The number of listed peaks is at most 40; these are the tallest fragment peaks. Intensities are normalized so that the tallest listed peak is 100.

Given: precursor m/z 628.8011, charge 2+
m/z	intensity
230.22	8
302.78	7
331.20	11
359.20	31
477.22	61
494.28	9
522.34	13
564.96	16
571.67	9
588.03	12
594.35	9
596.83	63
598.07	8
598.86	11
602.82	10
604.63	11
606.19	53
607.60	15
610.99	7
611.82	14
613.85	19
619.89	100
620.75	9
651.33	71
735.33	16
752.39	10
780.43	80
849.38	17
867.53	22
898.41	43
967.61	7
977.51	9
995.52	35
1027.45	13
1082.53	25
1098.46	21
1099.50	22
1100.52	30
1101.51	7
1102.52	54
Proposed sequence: (+229.16)-EYEESQSR - 99%
Monoisotopic mass: 1255.5883 Da
Mass error: -0.6 ppm
Backbone bonds with an ion: 7 of 7
Observed mass: 1255.588 Da
Residues the ladder does not order: none
Identified fragments:
230.22	8	y4-H2O++
302.78	7	none
331.20	11	a1
359.20	31	b1
477.22	61	y4
494.28	9	a2
522.34	13	b2
564.96	16	none
571.67	9	none
588.03	12	none
594.35	9	none
596.83	63	none
598.07	8	none
598.86	11	none
602.82	10	none
604.63	11	none
606.19	53	y5
607.60	15	none
610.99	7	none
611.82	14	none
613.85	19	none
619.89	100	precursor-H2O++
620.75	9	none
651.33	71	b3
735.33	16	y6
752.39	10	a4
780.43	80	b4
849.38	17	b5-H2O
867.53	22	b5
898.41	43	y7
967.61	7	a6
977.51	9	b6-H2O
995.52	35	b6
1027.45	13	none
1082.53	25	b7
1098.46	21	none
1099.50	22	none
1100.52	30	none
1101.51	7	none
1102.52	54	none

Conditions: organism=Homo sapiens. Recorded for this sample: fraction: 2. Proteins were subjected to digestion with trypsin. Setup: Orbitrap Fusion Lumos, CID. Expect fragment mass errors of up to 0.5 m/z.